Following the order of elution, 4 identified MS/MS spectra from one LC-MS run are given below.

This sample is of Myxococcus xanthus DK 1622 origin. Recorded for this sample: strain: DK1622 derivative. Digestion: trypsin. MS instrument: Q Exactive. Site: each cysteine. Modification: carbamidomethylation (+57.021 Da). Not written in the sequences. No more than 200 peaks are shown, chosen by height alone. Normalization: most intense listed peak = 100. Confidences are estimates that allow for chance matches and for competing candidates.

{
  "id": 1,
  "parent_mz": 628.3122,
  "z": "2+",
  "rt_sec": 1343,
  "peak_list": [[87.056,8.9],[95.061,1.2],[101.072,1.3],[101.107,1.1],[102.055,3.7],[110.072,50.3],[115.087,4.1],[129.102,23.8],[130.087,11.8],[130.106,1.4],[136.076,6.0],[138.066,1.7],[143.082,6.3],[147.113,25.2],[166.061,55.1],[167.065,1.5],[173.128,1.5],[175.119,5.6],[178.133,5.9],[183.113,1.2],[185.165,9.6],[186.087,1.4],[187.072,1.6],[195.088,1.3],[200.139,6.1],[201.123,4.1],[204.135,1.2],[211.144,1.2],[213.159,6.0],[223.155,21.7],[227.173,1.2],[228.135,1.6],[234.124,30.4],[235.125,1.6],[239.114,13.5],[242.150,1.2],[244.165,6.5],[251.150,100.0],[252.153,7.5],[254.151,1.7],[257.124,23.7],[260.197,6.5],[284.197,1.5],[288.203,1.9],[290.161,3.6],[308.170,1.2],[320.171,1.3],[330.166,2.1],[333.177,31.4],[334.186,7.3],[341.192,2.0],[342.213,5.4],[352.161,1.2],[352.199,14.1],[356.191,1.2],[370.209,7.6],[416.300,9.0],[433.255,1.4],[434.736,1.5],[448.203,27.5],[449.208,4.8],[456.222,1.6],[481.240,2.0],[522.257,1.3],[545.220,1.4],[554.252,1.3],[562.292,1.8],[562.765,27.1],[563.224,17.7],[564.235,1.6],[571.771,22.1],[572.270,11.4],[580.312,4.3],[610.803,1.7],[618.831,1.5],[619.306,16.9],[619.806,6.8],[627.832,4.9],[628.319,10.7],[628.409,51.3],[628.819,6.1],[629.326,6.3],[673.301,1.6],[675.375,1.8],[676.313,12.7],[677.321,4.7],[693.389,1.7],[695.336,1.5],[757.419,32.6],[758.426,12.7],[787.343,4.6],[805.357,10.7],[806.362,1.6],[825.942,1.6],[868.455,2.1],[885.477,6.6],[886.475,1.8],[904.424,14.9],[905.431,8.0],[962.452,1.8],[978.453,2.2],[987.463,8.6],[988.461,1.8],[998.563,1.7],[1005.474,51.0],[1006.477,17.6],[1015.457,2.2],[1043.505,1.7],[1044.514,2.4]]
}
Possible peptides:
- IHTVELN(+0.98)DGEK (prob. 99%)
Mods: deamidation on N7
Chemical formula: C53H86N14O21
Calculated monoisotopic mass: 1254.6092 Da
Measured neutral mass: 1254.610 Da
Explained peaks: imm K (101.11); imm E (102.06); imm H (110.07); y1-H2O (129.10); y1-NH3 (130.09); y1-H2O isotope (130.11); y1 (147.11); int. TV-CO (173.13); int. TV-H2O (183.11); int. GE (187.07); int. TV (201.12); a2 (223.16); int. HT (239.11); b2 (251.15); b2 isotope (252.15); int. TVE (330.17); y3 (333.18); b3-H2O (334.19); b3 (352.20); b4-H2O (433.26); y4 (448.20); y4 isotope (449.21); y5-H2O (545.22); b5-H2O (562.29); y10-H2O 2+ (562.77); y10 2+ (571.77); y10 2+ isotope (572.27); b5 (580.31); p-H2O 2+ (619.31); p-H2O 2+ isotope (619.81); b6-H2O (675.38); y6 (676.31); y6 isotope (677.32); b6 (693.39); y7-H2O (787.34); y7 (805.36); y7 isotope (806.36); y8 (904.42); y8 isotope (905.43); b9-H2O (962.45); y9-H2O (987.46); y9-H2O isotope (988.46); y9 (1005.47); y9 isotope (1006.48)

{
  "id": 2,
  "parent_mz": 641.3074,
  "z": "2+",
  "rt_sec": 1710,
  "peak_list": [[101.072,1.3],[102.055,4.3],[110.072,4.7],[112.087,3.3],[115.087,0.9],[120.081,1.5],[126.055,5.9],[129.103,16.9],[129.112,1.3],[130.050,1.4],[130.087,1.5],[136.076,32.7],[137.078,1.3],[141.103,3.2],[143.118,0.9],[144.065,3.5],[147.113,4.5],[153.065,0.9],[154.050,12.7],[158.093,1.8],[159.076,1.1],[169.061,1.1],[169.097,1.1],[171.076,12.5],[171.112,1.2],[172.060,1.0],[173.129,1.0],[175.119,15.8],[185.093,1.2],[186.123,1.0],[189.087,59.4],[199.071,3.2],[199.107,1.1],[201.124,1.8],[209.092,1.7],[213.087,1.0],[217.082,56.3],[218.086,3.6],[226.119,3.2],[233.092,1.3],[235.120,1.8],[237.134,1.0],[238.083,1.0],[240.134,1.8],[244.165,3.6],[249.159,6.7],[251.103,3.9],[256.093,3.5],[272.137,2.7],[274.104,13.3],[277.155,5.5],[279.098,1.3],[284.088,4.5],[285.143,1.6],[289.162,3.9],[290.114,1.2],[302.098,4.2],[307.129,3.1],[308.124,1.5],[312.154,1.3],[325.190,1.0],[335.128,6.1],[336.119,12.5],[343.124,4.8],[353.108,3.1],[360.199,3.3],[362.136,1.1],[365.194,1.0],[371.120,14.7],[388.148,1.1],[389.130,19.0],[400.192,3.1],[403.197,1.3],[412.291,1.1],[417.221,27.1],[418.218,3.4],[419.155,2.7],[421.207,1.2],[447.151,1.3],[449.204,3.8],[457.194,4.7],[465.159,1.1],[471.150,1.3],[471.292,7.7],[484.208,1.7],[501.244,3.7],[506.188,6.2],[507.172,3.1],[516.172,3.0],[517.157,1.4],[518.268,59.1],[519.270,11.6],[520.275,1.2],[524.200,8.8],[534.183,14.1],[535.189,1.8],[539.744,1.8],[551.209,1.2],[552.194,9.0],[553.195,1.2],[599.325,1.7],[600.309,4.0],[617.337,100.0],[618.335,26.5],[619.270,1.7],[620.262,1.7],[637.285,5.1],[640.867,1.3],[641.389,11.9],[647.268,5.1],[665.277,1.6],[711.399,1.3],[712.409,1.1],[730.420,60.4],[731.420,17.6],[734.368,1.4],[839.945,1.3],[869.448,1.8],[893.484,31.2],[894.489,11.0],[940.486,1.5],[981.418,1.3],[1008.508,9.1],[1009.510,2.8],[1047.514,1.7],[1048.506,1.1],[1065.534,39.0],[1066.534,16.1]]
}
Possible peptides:
- SEGN(+0.98)YIVTGANR (prob. 99%)
Mods: deamidation on N4
Chemical formula: C53H84N16O21
Calculated monoisotopic mass: 1280.5997 Da
Measured neutral mass: 1280.600 Da
Explained peaks: imm E (102.06); imm R-NH3 (112.09); imm R (129.11); imm Y (136.08); imm Y isotope (137.08); y1-NH3 (158.09); int. TG (159.08); int. VT-CO (173.13); y1 (175.12); a2 (189.09); b2-H2O (199.07); int. VT (201.12); b2 (217.08); b2 isotope (218.09); int. YI-CO (249.16); int. N(+0.98)Y-CO (251.10); b3-H2O (256.09); y2-NH3 (272.14); b3 (274.10); int. YI (277.16); int. N(+0.98)Y (279.10); int. EGN(+0.98)-H2O (284.09); y2 (289.16); int. EGN(+0.98) (302.10); int. GN(+0.98)Y (336.12); y3 (360.20); b4-H2O (371.12); b4 (389.13); y4-NH3 (400.19); y4 (417.22); int. GN(+0.98)YI (449.20); int. EGN(+0.98)Y (465.16); y5-NH3 (501.24); y5 (518.27); y5 isotope (519.27); y5 2nd isotope (520.28); a5 (524.20); b5-H2O (534.18); b5-H2O isotope (535.19); b5 (552.19); b5 isotope (553.20); y6-H2O (599.33); y6-NH3 (600.31); y6 (617.34); y6 isotope (618.34); a6 (637.29); b6-H2O (647.27); b6 (665.28); y7 (730.42); y7 isotope (731.42); y8 (893.48); y8 isotope (894.49); y9 (1008.51); y9 isotope (1009.51); y10-H2O (1047.51); y10 (1065.53); y10 isotope (1066.53)

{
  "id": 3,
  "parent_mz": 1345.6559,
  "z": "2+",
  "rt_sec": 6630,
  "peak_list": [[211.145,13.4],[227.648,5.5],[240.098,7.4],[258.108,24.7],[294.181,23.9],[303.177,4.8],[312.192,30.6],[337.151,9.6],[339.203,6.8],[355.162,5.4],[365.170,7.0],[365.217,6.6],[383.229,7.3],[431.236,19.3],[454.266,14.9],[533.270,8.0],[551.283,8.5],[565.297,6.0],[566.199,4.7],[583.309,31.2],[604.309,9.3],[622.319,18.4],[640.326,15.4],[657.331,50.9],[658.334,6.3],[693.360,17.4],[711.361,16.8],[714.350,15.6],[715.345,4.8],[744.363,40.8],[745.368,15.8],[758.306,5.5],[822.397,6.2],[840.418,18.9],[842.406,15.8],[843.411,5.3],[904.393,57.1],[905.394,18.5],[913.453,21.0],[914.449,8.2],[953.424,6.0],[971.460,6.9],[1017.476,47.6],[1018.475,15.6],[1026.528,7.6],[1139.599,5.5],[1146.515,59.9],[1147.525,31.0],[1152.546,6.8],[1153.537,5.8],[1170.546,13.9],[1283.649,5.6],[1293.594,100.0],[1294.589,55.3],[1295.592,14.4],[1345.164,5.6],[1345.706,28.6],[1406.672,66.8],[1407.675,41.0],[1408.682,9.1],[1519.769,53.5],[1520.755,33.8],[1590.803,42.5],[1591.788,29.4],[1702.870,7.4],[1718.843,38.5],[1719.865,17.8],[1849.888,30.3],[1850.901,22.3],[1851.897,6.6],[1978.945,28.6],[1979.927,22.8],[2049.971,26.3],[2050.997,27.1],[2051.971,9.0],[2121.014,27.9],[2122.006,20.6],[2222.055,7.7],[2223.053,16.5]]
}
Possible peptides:
- EQPLTAAEMQALLFEICSPEQQR selected as M+1 (prob. 99%)
Mods: only the fixed ones
Chemical formula: C115H185N31O39S2
Calculated monoisotopic mass: 2688.2887 Da
Measured neutral mass: 2689.297 Da (M+1 peak)
Explained peaks: int. PL (211.15); b2-H2O (240.10); b2 (258.11); int. PLT-H2O (294.18); y2 (303.18); int. PLT (312.19); b3-H2O (337.15); int. QPL (339.20); b3 (355.16); int. PLTA (383.23); y3 (431.24); int. PLTAA (454.27); b5-H2O (551.28); int. PLTAAE (583.31); b6-H2O (622.32); b6 (640.33); y5 (657.33); y5 isotope (658.33); b7-H2O (693.36); b7 (711.36); y6 (744.36); y6 isotope (745.37); b8-H2O (822.40); b8 (840.42); y7 (904.39); y7 isotope (905.39); b9 (971.46); y8 (1017.48); y8 isotope (1018.48); y9 (1146.52); y9 isotope (1147.53); b11-H2O (1152.55); b11 (1170.55); y10 (1293.59); y10 isotope (1294.59); y10 2nd isotope (1295.59); y11 (1406.67); y11 isotope (1407.68); y11 2nd isotope (1408.68); y12 (1519.77); y13 (1590.80); y14 (1718.84); y15 (1849.89); y15 isotope (1850.90); y15 2nd isotope (1851.90); y16 (1978.95); y17 (2049.97); y18 (2121.01); y18 isotope (2122.01); y19 (2222.06); y19 isotope (2223.05)

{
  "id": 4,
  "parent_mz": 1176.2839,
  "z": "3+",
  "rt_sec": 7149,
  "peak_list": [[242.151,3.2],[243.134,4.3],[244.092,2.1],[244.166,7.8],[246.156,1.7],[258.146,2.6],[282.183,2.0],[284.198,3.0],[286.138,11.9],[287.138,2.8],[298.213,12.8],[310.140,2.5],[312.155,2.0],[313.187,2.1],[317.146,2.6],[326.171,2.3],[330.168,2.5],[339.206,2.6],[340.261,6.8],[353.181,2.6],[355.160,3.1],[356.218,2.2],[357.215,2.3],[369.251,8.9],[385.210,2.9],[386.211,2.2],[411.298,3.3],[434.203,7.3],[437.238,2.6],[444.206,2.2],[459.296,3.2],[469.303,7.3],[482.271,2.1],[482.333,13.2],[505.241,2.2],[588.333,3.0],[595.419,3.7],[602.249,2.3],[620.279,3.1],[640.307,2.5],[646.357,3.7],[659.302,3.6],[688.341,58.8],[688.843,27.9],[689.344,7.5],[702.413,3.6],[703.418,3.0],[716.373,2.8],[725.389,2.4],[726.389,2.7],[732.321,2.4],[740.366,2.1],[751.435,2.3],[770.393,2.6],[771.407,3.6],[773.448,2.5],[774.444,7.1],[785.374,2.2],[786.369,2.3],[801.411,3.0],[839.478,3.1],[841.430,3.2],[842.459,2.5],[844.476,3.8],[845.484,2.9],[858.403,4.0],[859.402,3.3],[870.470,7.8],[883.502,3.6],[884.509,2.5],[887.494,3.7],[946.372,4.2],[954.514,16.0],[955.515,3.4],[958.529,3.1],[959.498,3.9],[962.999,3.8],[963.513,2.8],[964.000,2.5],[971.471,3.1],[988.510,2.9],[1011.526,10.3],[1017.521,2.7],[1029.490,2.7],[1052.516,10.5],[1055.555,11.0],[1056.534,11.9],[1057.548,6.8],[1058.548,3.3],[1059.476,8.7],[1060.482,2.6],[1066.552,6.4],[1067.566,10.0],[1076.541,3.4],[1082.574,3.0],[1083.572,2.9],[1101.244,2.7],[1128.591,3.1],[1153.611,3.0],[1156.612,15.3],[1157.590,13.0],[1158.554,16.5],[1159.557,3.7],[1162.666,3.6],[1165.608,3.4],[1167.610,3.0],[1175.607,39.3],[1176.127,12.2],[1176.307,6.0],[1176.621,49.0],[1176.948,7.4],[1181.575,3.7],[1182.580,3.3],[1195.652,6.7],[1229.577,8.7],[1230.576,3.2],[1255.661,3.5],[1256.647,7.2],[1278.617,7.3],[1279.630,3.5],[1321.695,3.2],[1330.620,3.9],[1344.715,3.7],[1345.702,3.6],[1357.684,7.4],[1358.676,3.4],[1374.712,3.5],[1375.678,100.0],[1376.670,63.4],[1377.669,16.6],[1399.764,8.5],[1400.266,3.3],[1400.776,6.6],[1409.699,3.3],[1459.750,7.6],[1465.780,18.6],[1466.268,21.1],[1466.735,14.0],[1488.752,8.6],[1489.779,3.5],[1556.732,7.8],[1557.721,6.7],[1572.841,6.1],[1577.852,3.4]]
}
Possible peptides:
- LIALALDEDLGAAGDVTSQALIPPDYEGSAELVAK selected as M+1 (prob. 90%)
Mods: none
Chemical formula: C156H253N37O55
Calculated monoisotopic mass: 3524.8138 Da
Measured neutral mass: 3525.830 Da (M+1 peak)
Explained peaks: int. LGA (242.15); int. AGD (244.09); int. LVA (284.20); int. DLG (286.14); int. SQA (287.14); b3 (298.21); int. PPD (310.14); int. QAL (313.19); int. TSQ (317.15); int. IALA (369.25); b4 (411.30); b5 (482.33); b6 (595.42); int. PPDYE (602.25); y13 2+ (688.34); y13 2+ isotope (688.84); y13 2+ 2nd isotope (689.34); y8 (774.44); y15 2+ (801.41); b8 (839.48); b9 (954.51); b9 isotope (955.52); y10 (1066.55); y23-NH3 2+ (1157.59); y11 (1181.58); y11 isotope (1182.58); b12 (1195.65); y12 (1278.62); y12 isotope (1279.63); y13-H2O (1357.68); y13-H2O isotope (1358.68); y13 (1375.68); y13 isotope (1376.67); y13 2nd isotope (1377.67); y14 (1488.75)